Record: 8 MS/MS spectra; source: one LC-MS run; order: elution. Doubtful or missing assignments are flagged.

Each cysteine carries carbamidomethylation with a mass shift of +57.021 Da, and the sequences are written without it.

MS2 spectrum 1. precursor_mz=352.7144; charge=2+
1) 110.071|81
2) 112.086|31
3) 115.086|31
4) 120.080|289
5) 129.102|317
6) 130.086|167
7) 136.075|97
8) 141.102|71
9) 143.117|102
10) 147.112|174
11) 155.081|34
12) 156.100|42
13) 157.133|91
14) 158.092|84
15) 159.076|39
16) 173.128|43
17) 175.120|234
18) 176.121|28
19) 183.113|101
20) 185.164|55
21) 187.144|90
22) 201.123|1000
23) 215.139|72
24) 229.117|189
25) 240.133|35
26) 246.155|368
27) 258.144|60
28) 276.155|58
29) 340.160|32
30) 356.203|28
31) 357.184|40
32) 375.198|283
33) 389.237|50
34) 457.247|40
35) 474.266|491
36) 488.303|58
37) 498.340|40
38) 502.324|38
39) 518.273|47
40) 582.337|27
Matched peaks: none made
Putative IDs: no confident match

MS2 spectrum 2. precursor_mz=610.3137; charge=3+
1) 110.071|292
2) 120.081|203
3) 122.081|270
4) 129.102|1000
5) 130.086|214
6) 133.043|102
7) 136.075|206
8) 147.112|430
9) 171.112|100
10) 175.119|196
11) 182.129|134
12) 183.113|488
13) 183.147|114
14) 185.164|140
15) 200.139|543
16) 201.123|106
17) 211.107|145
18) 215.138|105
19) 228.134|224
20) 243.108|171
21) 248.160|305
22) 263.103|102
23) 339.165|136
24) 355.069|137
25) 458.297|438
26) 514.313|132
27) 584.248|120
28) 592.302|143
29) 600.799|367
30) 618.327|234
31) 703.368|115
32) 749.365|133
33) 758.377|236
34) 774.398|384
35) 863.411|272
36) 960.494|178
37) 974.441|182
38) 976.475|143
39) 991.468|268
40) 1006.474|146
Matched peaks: y1 at 147.112, y6 at 703.368, y7 at 774.398, y9 at 960.494, y1-H2O at 129.102, y1-NH3 at 130.086
Putative IDs: {"VKEGEPTQSVADQEAIK": "good"}

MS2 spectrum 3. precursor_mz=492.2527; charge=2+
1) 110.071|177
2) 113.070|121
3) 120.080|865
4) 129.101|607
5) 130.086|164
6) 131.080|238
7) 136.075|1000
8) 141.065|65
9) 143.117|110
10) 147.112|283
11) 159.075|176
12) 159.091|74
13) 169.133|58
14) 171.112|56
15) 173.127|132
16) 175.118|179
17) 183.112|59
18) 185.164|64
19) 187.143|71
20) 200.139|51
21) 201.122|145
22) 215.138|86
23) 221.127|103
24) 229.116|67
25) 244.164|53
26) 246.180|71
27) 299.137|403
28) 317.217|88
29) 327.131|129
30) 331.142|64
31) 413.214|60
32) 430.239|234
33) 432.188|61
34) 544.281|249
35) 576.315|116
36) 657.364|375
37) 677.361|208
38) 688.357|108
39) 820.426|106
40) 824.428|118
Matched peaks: y1 at 175.118, y4 at 430.239, y5 at 544.281, y6 at 657.364, y7 at 820.426, b2 at 327.131, y4-NH3 at 413.214, a2 at 299.137, Imm-Y at 136.075
Putative IDs: {"YYINPTGR": "good"}

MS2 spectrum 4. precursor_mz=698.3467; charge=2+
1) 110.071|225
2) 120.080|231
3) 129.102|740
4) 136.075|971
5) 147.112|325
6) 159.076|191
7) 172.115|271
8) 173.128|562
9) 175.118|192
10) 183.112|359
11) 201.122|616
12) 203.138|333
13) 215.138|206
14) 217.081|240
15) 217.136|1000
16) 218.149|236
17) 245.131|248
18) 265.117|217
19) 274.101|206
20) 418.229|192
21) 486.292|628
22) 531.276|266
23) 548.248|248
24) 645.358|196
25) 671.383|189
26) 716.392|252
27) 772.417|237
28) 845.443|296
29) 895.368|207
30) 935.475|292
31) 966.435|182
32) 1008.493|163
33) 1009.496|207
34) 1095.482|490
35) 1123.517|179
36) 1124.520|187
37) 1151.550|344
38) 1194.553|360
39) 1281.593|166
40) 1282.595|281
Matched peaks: y1 at 147.112, y4 at 486.292, y6 at 671.383, y7 at 772.417, y8 at 935.475, y10 at 1151.550, b2 at 245.131, y1-H2O at 129.102, a2 at 217.136, Imm-Y at 136.075
Putative IDs: {"MLSEYTGQPLEK": "good"}

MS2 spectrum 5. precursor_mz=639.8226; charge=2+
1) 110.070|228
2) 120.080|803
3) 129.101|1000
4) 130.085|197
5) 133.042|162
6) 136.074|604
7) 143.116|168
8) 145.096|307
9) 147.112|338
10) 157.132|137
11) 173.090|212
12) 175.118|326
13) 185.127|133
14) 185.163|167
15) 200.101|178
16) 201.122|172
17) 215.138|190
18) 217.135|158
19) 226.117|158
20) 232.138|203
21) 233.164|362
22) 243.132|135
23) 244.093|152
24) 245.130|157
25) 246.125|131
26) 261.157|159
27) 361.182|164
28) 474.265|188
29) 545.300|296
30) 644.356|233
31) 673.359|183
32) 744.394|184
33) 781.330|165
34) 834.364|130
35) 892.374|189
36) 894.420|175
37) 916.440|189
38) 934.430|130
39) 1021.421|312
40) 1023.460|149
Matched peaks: y1 at 147.112, y7 at 781.330, y8 at 894.420, y9 at 1023.460, y1-H2O at 129.101, y1-NH3 at 130.085
Putative IDs: {"AAIEIMEADSTK": "fair"}

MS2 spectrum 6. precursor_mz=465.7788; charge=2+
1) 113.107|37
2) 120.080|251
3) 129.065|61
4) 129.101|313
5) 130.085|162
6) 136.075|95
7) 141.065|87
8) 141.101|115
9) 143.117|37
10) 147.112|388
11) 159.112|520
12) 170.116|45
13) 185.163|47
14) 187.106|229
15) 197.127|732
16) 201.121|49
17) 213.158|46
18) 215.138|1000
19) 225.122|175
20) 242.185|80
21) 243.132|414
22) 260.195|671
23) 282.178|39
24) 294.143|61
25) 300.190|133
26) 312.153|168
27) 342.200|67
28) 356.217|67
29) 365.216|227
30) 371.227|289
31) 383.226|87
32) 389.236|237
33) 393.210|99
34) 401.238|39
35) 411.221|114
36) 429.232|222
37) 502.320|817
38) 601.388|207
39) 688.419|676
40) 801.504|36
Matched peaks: y1 at 147.112, y2 at 260.195, y3 at 389.236, y4 at 502.320, y5 at 601.388, y6 at 688.419, y7 at 801.504, b2 at 243.132, b4 at 429.232, y1-H2O at 129.101, y1-NH3 at 130.085, y2-H2O at 242.185, y3-H2O at 371.227, b2-H2O at 225.122, b3-H2O at 312.153, b4-H2O at 411.221, a2 at 215.138, a4 at 401.238, internal SV-CO at 159.112, internal VL-CO at 185.163, internal SV at 187.106, internal LS at 201.121, internal VL at 213.158, internal LSV-H2O at 282.178, internal LSV at 300.190, internal VLE at 342.200, internal LEL at 356.217
Putative IDs: {"ELSVLELK": "firm"}

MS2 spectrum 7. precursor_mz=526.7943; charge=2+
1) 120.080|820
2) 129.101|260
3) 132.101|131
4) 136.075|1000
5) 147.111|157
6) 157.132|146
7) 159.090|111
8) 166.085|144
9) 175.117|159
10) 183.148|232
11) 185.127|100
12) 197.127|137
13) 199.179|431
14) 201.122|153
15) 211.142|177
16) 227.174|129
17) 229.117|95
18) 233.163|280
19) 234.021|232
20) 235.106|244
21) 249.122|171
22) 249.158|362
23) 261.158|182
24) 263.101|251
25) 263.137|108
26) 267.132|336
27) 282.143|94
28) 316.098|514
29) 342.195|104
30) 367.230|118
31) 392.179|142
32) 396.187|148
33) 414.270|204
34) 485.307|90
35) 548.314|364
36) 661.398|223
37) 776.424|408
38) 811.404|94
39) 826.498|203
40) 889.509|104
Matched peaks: y1 at 175.117, y4 at 548.314, y5 at 661.398, y6 at 776.424, b3 at 392.179, a2 at 249.158, Imm-Y at 136.075
Putative IDs: {"LYDLPYLR": "fair"}

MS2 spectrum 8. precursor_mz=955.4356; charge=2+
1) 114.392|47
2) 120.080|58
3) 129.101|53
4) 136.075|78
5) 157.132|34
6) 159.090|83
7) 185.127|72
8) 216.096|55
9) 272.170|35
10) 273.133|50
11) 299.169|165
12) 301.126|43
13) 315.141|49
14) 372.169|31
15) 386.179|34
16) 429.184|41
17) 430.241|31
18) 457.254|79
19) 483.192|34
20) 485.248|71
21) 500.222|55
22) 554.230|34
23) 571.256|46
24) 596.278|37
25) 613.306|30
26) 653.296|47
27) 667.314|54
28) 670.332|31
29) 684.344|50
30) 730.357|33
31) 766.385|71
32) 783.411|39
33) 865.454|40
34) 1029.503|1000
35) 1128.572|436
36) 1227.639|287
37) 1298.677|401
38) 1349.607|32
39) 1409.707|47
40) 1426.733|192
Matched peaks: none made
Putative IDs: no confident match

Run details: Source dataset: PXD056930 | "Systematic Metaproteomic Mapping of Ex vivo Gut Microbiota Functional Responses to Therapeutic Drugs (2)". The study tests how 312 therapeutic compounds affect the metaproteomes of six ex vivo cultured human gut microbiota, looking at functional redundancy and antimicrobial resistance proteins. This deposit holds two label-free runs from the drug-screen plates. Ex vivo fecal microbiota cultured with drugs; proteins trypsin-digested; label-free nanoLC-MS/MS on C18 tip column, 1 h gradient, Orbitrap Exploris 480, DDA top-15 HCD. Sample conditions: organism: human gut metagenome; material: feces (ex vivo cultured gut microbiota). The sample was digested using trypsin. MS2 spectra: HCD, acquired on Orbitrap Exploris 480.